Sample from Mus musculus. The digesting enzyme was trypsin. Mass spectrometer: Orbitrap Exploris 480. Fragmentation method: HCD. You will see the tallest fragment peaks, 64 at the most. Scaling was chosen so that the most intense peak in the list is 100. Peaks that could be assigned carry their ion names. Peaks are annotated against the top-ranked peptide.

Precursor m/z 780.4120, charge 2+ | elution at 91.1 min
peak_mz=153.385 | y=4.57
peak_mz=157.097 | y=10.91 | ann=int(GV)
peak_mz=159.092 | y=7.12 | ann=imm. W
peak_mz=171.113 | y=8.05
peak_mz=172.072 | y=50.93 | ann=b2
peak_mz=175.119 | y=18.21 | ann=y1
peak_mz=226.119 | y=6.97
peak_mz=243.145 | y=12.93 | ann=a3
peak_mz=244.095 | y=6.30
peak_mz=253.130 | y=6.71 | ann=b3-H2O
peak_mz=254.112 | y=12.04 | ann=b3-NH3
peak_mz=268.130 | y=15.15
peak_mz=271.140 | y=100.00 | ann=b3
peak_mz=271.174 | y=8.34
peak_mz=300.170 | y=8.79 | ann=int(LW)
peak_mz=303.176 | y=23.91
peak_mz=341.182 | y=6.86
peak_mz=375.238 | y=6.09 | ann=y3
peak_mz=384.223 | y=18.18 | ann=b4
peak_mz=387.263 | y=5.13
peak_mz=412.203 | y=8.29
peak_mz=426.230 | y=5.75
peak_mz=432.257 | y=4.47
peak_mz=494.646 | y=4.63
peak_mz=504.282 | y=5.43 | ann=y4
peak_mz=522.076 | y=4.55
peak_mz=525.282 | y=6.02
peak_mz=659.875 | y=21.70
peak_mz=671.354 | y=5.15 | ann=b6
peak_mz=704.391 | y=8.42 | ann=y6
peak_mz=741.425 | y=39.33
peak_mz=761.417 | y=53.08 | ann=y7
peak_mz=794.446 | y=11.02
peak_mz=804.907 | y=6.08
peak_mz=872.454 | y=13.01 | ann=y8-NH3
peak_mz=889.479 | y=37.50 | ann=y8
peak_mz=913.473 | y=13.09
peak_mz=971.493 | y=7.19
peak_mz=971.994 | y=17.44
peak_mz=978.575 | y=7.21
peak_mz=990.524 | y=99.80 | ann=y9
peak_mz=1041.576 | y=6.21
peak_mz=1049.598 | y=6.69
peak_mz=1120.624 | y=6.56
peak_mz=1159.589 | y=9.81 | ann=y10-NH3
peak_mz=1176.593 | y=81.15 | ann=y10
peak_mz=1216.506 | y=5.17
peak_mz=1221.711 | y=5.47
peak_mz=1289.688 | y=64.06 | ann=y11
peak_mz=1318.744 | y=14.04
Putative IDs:
#1 NGVLWTQGSLETVR | firm, 99%
Molecular formula: C68H110N20O22; Mass error: -0.6 ppm; Share of listed intensity explained: 69%; Backbone bonds with an ion: 10 of 13; Taxon: Mus musculus; Precursor neutral mass: 1558.809 Da